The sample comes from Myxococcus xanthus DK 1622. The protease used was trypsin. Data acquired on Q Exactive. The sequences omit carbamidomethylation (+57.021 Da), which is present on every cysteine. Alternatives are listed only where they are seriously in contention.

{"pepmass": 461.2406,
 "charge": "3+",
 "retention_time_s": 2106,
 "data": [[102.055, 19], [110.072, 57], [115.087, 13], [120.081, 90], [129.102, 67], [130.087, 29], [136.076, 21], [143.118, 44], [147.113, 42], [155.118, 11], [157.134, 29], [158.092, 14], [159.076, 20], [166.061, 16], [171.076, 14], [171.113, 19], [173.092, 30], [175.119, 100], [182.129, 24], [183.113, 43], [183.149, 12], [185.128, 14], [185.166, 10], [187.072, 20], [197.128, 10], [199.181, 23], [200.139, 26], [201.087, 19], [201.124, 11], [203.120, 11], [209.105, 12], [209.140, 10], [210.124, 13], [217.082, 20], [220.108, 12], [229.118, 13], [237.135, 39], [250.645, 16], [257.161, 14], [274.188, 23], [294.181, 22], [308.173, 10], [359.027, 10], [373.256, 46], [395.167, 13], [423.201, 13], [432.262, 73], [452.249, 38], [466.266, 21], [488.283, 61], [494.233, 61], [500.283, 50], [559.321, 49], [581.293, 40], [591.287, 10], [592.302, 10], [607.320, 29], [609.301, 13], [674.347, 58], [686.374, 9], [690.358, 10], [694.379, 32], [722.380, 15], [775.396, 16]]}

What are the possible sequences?
1) VHADALTDADVVR: 0.99

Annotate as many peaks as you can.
[(110.072, "immonium H"), (158.092, "y1-NH3"), (175.119, "y1"), (209.140, "a2"), (237.135, "b2"), (257.161, "y2-NH3"), (274.188, "y2"), (308.173, "b3"), (373.256, "y3"), (395.167, "internal HADA"), (423.201, "b4"), (488.283, "y4"), (494.233, "b5"), (559.321, "y5"), (607.320, "b6"), (674.347, "y6"), (690.358, "b7-H2O"), (775.396, "y7")]